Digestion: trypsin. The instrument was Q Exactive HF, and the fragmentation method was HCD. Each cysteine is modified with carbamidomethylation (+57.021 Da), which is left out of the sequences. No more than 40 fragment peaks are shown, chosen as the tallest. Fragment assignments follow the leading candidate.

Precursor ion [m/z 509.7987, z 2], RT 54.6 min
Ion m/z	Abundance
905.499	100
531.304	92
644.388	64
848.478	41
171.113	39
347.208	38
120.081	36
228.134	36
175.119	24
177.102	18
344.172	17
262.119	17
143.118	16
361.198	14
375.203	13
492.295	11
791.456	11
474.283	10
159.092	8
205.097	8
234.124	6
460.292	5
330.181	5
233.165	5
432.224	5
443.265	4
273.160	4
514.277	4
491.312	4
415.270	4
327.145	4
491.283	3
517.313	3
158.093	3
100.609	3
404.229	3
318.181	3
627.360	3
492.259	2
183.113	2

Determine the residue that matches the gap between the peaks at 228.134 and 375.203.
The two peaks differ by 147.069; this matches phenylalanine (F), residue mass 147.068.

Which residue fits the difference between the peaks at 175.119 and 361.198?
They sit 186.079 apart, and that matches tryptophan (W) (residue mass 186.079).

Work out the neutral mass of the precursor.
1017.583 Da; that is (m/z − 1.00728) times 2.

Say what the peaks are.
175.119 y1 +R | 361.198 y2 +W | 474.283 y3 +I | 531.304 y4 +G | 644.388 y5 +L | 791.456 y6 +F | 848.478 y7 +G | 905.499 y8 +G | 171.113 b2 +LG | 228.134 b3 +G | 375.203 b4 +F | 158.093 y1-NH3 | 344.172 y2-NH3 | 514.277 y4-NH3 | 627.360 y5-NH3 | 143.118 a2 | 347.208 a4 | 177.102 int(GF-CO) | 205.097 int(GF) | 262.119 int(GGF) | 318.181 int(GFL) | 120.081 imm F | 159.092 imm W

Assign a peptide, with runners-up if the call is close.
1. LGGFLGIWR	near certain